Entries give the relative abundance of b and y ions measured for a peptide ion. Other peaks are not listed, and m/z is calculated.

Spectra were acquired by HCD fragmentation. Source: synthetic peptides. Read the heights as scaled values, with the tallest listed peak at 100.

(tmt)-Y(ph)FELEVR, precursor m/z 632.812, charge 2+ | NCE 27
274.19/100% <y2>
991.44/64% <b5>
175.12/36% <y1>
749.31/21% <b3>
516.31/16% <y4>
862.39/15% <b4>
1090.51/14% <b6>
403.23/8% <y3>
473.20/5% <b1>
620.27/3% <b2>
792.43/2% <y6>

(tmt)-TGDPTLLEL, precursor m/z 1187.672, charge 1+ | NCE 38
503.27/100% <b3>
701.37/16% <b5>
814.45/11% <b6>
331.22/7% <b1>
388.24/7% <b2>
927.53/5% <b7>
600.32/4% <b4>
1056.58/2% <b8>

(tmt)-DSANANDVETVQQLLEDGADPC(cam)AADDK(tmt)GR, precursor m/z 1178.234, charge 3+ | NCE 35
609.81/100% <y9 2+>
1218.61/49% <y9>
917.42/34% <b7>
295.20/19% <y3 2+>
731.35/17% <y12 2+>
1145.53/16% <b9>
589.40/15% <y3>
1016.48/15% <b8>
352.72/13% <y4 2+>
1246.57/12% <b10>
704.43/11% <y4>
688.35/9% <b5>
1345.64/9% <b11>
345.20/8% <b1>
617.31/8% <b4>
1461.70/8% <y12>
802.39/7% <b6>
1473.70/7% <b12>
503.27/5% <b3>
1576.72/5% <y13>
961.53/4% <y7>
1333.64/4% <y10>
1705.76/4% <y14>
1818.85/4% <y15>
175.12/3% <y1>
432.23/3% <b2>
819.45/3% <y5>
890.49/3% <y6>
1121.56/3% <y8>
1601.76/3% <b13>
232.14/2% <y2>
561.28/2% <y8 2+>
667.32/2% <y10 2+>
788.86/2% <y13 2+>
1931.93/2% <y16>
410.23/1% <y5 2+>
445.75/1% <y6 2+>
481.27/1% <y7 2+>
909.93/1% <y15 2+>
966.47/1% <y16 2+>
1094.53/1% <y18 2+>
1679.79/1% <b28 2+>
1714.84/1% <b14>
1827.93/1% <b15>

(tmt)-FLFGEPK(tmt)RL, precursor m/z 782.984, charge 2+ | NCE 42
377.24/100% <b1>
490.32/51% <b2>
742.51/48% <y4>
823.46/40% <b5>
1075.65/37% <y7>
1188.73/25% <y8>
637.39/23% <b3>
694.41/18% <b4>
928.58/17% <y6>
717.44/8% <b8 2+>
288.20/7% <y2>
538.33/5% <y7 2+>
371.76/4% <y4 2+>
920.51/3% <b6>

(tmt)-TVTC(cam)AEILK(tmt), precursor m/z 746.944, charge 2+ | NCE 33
376.28/100% <y1>
891.44/88% <b6>
331.22/81% <b1>
489.36/67% <y2>
1063.60/67% <y7>
430.29/66% <b2>
1004.53/60% <b7>
602.44/51% <y3>
1117.61/38% <b8>
691.36/36% <b4>
802.52/36% <y5>
531.33/33% <b3>
731.49/30% <y4>
762.40/30% <b5>
962.55/28% <y6>
1162.67/27% <y8>

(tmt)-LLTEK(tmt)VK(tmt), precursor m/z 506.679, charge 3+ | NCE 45
376.28/100% <y1>
343.25/86% <b1>
456.34/37% <b2>
475.34/37% <y2>
686.43/29% <b4>
557.39/23% <b3>
588.39/21% <y6 2+>
531.85/20% <y5 2+>
522.35/13% <b5 2+>
416.80/9% <y3 2+>
481.33/7% <y4 2+>
1175.78/6% <y6>
961.64/5% <y4>
571.88/4% <b6 2+>
1062.69/4% <y5>

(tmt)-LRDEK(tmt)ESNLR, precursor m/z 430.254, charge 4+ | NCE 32
477.60/100% <b8 3+>
175.12/91% <y1>
515.30/73% <b9 3+>
488.29/48% <y6 2+>
489.28/45% <y4>
307.69/39% <b3 2+>
618.32/34% <y5>
552.81/30% <y7 2+>
610.33/25% <y8 2+>
410.58/23% <b6 3+>
439.59/23% <b7 3+>
372.22/20% <b4 2+>
402.25/18% <y3>
715.90/18% <b8 2+>
250.18/16% <b2 2+>
343.25/16% <b1>
288.20/14% <y2>
367.57/11% <b5 3+>

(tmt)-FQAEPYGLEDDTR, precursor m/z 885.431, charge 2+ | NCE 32
276.17/100% <y2>
705.38/71% <b4>
1065.48/48% <y9>
1494.69/26% <b11>
391.19/24% <y3>
505.30/24% <b2>
377.24/23% <b1>
576.33/23% <b3>
175.12/21% <y1>
1265.56/16% <y11>
1393.62/12% <y12>
1379.67/11% <b10>
1022.51/10% <b7>
506.22/9% <y4>
965.49/9% <b6>
1194.53/8% <y10>
1264.64/7% <b9>
802.43/6% <b5>
805.37/6% <y7>
1135.60/6% <b8>
1595.74/6% <b12>
968.43/3% <y8>
635.26/2% <y5>
748.35/2% <y6>